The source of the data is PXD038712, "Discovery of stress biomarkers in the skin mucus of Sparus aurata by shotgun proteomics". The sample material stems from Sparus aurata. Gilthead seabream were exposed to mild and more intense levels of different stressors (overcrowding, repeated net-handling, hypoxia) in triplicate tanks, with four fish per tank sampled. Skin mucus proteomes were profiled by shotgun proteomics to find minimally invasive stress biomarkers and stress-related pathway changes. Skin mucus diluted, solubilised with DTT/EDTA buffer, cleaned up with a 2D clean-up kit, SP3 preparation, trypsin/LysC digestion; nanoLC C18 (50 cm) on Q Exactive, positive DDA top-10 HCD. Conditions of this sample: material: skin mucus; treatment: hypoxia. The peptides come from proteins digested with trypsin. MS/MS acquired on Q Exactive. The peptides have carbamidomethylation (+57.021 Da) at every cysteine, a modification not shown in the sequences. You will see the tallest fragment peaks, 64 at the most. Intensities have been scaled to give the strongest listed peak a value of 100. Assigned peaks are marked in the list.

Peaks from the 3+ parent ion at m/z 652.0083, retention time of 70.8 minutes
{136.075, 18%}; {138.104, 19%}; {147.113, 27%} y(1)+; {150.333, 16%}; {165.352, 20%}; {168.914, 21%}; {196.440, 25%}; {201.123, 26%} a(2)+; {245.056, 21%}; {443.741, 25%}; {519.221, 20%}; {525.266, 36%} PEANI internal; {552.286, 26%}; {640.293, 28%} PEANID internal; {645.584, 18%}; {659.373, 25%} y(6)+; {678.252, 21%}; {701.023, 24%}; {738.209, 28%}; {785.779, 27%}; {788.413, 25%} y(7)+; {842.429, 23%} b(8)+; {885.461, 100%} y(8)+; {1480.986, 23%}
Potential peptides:
  VEGKDVDVNLPEANIDVK [very likely]
Monoisotopic mass: 1953.0055 Da
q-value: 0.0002
Taxon: Sparus aurata
Neutral mass: 1953.003 Da
Residues whose order the peaks leave open: V1-V8, N9-L10, A13-V17